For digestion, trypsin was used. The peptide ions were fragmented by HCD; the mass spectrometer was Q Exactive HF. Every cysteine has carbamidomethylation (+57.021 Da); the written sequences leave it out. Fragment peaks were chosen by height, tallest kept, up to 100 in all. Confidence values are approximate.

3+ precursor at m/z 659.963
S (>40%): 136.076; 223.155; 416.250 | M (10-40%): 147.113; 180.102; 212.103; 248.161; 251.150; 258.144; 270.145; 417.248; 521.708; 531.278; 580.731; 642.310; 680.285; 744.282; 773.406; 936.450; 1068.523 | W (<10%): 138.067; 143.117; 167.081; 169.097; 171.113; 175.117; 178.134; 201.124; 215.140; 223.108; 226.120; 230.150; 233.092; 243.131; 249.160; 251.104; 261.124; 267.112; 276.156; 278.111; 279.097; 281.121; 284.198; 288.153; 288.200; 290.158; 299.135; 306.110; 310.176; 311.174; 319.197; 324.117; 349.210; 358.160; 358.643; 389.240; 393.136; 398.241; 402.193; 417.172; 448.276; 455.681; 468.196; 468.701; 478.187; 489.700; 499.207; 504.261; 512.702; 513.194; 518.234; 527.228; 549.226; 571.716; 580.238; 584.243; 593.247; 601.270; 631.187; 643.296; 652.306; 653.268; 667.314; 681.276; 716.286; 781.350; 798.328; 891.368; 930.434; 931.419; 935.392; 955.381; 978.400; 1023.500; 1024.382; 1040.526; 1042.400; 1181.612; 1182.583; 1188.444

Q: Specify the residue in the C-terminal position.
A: K, that is, lysine.

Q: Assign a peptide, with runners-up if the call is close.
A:
#1 LM[Oxidation]EHGCPNSYIEDPATK: very high, 99%

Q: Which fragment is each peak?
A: 136.08 (imm Y), 147.11 (y1), 169.10 (int. PA), 212.10 (int. PN), 223.11 (int. SY-CO), 230.15 (y2-H2O), 233.09 (int. SY-H2O), 248.16 (y2), 251.10 (int. SY), 261.12 (b2), 270.15 (int. PAT), 299.14 (int. PNS), 319.20 (y3), 358.16 (int. IED), 398.24 (y4-H2O), 416.25 (y4), 478.19 (b8++), 512.70 (b9-H2O++), 513.19 (b9-NH3++), 521.71 (b9++), 527.23 (b4), 531.28 (y5), 584.24 (b5), 642.31 (y6-H2O), 643.30 (y6-NH3), 680.29 (b6-CH4SO), 716.29 (a6), 744.28 (b6), 773.41 (y7), 955.38 (b8), 1023.50 (y9), 1042.40 (b9), 1188.44 (b10-NH3)

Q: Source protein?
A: Integrin beta pat-3 (pat-3, Q27874, Caenorhabditis elegans), residues 83 to 99.

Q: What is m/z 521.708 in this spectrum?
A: Peak m/z 521.708 -> b9++: the first 9 residues (LMEHGCPNS), charge 2+.

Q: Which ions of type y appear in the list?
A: y1, y2, y3, y4, y5, y7 and y9.